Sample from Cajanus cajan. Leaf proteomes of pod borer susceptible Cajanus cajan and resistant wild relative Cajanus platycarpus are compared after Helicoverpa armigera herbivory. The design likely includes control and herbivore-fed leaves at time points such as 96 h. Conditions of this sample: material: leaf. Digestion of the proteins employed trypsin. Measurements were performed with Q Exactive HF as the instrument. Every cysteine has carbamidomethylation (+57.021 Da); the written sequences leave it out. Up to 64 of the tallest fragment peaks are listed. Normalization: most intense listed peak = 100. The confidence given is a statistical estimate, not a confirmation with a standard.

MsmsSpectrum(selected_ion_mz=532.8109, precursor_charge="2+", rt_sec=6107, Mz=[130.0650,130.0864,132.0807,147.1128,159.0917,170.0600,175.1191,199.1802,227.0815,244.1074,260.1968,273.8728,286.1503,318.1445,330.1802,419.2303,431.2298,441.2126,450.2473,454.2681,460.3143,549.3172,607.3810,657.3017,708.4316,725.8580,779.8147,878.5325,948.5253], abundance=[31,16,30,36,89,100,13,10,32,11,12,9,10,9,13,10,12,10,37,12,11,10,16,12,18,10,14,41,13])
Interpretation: WGLTFSLIK (99%)
Modified residues: none
Backbone bonds with an ion: 7 of 8
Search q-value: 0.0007
Source protein: UTP-monosaccharide-1-phosphate uridylyltransferase (KK1_009212, A0A151TSI3)
Organism: Cajanus cajan
What each peak is:
- 147.11: y1
- 260.20: y2
- 460.31: y4
- 607.38: y5
- 708.43: y6
- 878.53: y8
- 244.11: b2
- 130.09: y1-NH3
- 419.23: GLTF internal
- 159.09: immonium W